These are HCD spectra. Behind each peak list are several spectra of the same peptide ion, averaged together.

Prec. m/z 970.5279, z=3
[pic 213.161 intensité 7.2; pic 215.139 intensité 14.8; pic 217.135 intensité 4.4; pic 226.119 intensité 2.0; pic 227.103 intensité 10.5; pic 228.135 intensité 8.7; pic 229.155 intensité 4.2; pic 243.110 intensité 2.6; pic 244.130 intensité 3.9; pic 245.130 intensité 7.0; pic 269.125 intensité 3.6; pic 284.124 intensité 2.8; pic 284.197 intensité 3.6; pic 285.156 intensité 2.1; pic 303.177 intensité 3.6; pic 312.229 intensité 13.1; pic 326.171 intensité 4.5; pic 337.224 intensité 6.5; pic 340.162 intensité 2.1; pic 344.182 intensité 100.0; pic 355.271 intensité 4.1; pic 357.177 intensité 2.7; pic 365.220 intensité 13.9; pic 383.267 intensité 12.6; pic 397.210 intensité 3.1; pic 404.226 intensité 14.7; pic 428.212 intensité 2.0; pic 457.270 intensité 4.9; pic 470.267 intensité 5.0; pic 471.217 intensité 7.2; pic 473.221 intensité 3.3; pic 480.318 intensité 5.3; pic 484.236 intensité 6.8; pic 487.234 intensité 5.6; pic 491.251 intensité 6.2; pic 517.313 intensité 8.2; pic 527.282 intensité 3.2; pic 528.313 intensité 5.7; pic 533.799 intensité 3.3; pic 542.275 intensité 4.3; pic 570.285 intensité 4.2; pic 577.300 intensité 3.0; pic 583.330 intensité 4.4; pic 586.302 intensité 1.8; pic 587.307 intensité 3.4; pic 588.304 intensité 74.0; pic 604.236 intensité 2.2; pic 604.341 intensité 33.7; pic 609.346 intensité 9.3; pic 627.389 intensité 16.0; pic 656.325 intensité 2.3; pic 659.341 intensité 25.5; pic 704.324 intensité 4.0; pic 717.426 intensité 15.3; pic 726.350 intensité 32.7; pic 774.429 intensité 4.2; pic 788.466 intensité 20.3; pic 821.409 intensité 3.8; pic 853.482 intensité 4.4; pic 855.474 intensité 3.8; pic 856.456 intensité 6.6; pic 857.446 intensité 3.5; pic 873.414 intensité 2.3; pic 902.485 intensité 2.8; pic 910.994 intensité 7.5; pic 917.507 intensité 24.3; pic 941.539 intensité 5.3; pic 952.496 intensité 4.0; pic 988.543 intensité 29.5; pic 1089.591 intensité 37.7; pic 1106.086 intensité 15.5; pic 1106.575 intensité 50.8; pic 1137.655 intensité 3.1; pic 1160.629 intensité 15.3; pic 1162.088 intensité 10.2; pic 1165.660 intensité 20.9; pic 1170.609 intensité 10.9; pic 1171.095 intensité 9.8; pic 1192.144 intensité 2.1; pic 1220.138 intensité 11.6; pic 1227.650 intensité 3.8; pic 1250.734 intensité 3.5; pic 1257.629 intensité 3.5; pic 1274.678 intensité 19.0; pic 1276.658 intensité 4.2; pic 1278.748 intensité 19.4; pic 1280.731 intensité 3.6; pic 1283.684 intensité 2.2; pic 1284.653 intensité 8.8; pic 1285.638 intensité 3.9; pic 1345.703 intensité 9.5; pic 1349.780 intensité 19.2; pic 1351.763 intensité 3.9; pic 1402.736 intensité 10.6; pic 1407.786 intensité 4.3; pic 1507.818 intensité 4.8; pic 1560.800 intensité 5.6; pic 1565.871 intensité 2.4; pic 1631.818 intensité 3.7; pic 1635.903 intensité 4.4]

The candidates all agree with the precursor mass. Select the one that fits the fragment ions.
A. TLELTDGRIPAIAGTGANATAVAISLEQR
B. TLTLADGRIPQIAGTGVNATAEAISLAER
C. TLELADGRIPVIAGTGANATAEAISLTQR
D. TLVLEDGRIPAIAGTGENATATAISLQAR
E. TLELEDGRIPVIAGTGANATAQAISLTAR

The answer is C.

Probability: 0.99
Fragment annotation:
m/z 213.161: internal-VI
m/z 215.139: b2
m/z 226.119: internal-ATA-H2O
m/z 243.110: internal-GAN
m/z 244.130: internal-ATA
m/z 284.197: internal-VIA
m/z 303.177: y2
m/z 326.171: b3-H2O
m/z 344.182: b3
m/z 357.177: internal-LADG
m/z 404.226: y3
m/z 457.270: b4
m/z 517.313: y4
m/z 528.313: b5
m/z 533.799: b10++
m/z 583.330: b11++
m/z 587.307: y5-NH3
m/z 604.341: y5
m/z 717.426: y6
m/z 774.429: b16-NH3++
m/z 788.466: y7
m/z 856.456: b8
m/z 857.446: b8 M+1
m/z 902.485: b19-NH3++
m/z 910.994: b19++
m/z 917.507: y8
m/z 952.496: b9-NH3
m/z 988.543: y9
m/z 1089.591: y10
m/z 1137.655: a11
m/z 1160.629: y11
m/z 1165.660: b11
m/z 1250.734: a12
m/z 1257.629: y12-NH3
m/z 1274.678: y12
m/z 1278.748: b12
m/z 1283.684: y26++
m/z 1345.703: y13
m/z 1349.780: b13
m/z 1402.736: y14
m/z 1560.800: y16
m/z 1631.818: y17
m/z 1635.903: b17